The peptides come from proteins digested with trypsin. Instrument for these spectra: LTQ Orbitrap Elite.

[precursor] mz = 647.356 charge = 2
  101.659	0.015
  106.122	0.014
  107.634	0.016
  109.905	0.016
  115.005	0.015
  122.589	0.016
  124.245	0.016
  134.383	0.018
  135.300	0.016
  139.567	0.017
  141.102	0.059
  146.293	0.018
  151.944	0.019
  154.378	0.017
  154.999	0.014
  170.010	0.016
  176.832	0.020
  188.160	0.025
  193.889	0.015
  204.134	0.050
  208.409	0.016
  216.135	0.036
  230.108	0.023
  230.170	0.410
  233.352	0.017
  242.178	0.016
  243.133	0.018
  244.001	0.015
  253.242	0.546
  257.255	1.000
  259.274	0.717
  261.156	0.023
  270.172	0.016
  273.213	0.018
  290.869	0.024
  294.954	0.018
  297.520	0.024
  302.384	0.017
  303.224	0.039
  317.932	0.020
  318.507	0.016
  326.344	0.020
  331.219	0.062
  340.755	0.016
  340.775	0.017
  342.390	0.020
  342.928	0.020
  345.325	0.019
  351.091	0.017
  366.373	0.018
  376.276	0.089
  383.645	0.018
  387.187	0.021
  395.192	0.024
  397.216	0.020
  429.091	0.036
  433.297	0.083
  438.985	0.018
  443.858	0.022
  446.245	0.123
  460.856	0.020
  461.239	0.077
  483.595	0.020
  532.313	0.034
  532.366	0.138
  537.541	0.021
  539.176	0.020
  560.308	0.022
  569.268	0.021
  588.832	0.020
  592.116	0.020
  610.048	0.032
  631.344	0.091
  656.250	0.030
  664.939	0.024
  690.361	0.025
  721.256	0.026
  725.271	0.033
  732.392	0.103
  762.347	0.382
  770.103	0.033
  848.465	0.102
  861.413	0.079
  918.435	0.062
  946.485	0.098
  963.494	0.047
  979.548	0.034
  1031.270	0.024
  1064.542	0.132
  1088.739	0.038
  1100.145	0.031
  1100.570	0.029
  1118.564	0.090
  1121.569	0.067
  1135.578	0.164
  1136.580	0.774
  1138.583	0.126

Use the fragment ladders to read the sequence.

With m/z 647.356 and charge 2+, the precursor has a neutral mass of 1292.697 Da.

y-ion ladder, read starting at the C-terminus, from H2O plus a proton (19.018):
y1 376.276: +357.258 = K(+229.16)
y2 433.297: +57.021 = G
y3 532.366: +99.069 = V
y? 848.465: +316.099 = a gap that this step does not resolve
y? 963.494: +115.029 = D
MH+ - last y ion: 330.21 = T with the terminal +229.16

b series, read from the N-terminus, beginning at a proton (1.007):
b1 331.219: +330.212 = T with the terminal +229.16
b2 446.245: +115.026 = D
b? 762.347: +316.102 = a gap that this step does not resolve
b? 861.413: +99.066 = V
b? 918.435: +57.022 = G
MH+ minus water minus the last b ion: 357.26 = K(+229.16)

These singly charged ions give only part of the sequence: (tmt)-TD<316.102>VGK(tmt).

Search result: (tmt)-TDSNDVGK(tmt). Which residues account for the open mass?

- SND: calculated 316.102, observed 316.102
Peptide mass: 1292.698 Da (calculated).

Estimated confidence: 90%
Fragment ions: y1 at 376.28 | y2 at 433.30 | y3 at 532.37 | y6 at 848.47 | y7 at 963.49 | b1 at 331.22 | b2 at 446.25 | b5 at 762.35 | b6 at 861.41 | b7 at 918.44 | a1 at 303.22 | cleaved tag at 230.17